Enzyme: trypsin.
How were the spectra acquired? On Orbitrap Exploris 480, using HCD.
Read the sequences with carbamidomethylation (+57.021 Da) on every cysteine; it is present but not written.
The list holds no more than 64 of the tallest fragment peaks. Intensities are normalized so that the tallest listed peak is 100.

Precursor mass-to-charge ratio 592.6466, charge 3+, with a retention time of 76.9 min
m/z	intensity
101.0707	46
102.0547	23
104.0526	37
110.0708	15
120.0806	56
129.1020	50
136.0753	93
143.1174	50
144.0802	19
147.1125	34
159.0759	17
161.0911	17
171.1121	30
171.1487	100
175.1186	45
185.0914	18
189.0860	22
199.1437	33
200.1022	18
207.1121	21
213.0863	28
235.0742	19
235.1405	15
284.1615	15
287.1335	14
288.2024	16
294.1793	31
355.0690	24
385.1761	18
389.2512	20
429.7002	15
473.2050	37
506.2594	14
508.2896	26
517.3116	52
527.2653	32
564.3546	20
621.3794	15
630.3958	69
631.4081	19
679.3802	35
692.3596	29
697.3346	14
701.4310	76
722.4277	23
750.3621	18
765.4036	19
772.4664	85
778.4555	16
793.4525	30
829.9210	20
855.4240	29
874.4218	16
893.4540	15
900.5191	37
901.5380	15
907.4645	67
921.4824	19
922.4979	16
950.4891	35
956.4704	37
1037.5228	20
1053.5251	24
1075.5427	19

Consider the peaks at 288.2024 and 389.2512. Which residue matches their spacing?
Taking the difference yields 101.0488, in agreement with threonine (T), residue mass 101.0477.

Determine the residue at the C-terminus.
Arginine, written R.

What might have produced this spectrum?
- TSINTNSSAQAALQTLR	high, 99%

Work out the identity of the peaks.
101.0707 = Imm-Q, 161.0911 = a2, 175.1186 = y1, 189.0860 = b2, 284.1615 = b3-H2O, 287.1335 = int SAQ, 288.2024 = y2, 389.2512 = y3, 517.3116 = y4, 630.3958 = y5, 701.4310 = y6, 772.4664 = y7, 900.5191 = y8
Further peaks fit a co-eluting peptide: MPTYVSPDFK (2+, m/z 592.79): 147.1125 = y1, 294.1793 = y2, 506.2594 = y4, 692.3596 = y6, 855.4240 = y7, 956.4704 = y8, 1053.5251 = y9